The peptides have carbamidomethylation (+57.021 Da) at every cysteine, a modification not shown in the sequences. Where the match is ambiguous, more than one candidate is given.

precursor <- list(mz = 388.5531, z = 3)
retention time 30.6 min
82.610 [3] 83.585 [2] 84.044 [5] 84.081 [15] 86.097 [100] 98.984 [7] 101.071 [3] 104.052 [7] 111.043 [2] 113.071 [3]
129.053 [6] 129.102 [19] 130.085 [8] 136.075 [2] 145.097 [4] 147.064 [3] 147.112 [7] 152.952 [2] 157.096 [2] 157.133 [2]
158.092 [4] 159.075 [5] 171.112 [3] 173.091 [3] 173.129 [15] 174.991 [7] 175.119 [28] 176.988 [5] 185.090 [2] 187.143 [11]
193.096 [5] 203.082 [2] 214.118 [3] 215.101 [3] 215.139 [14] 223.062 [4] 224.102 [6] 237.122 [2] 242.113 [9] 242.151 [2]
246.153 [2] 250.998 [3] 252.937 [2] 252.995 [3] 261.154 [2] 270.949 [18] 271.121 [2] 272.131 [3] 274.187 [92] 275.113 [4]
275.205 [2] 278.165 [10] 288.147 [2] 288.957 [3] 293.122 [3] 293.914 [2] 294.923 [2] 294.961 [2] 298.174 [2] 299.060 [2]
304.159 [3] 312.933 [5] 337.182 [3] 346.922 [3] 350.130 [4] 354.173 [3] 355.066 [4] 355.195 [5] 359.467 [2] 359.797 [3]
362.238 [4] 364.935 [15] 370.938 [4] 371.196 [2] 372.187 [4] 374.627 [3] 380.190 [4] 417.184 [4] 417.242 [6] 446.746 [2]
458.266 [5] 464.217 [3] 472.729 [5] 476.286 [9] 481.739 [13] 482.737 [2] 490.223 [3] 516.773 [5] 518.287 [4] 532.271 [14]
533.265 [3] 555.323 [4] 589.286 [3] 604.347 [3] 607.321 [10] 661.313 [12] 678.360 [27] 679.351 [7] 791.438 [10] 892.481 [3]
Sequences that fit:
* IGTTLAMNSKK | confident
Mods: none; Calculated mass: 1162.6380 Da; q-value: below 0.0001; Order taken from the database: I1-G2
Annotated peaks: 84.08 imm K-NH3, 86.10 imm L/I, 104.05 imm M, 129.10 y1-H2O, 130.09 y1-NH3, 147.11 y1, 171.11 b2, 275.21 y2, 304.16 y5^2+, 355.20 b4-H2O, 362.24 y3, 446.75 y8^2+, 458.27 y4-H2O, 476.29 y4, 516.77 y10-H2O^2+, 607.32 y5, 678.36 y6, 791.44 y7, 892.48 y8

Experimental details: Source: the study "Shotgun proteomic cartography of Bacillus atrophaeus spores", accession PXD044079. The sample was obtained from Bacillus atrophaeus ATCC 9372. Shotgun proteomics was used to catalogue the proteome of Bacillus atrophaeus spores, a biological indicator used to test decontamination procedures. Four spore protein samples were analysed. Sample details: strain: ATCC 9372; material: spores; extract: SDS-PAGE single band, trypsin digest. Enzymatic digestion was performed using trypsin. Instrument = Q Exactive HF.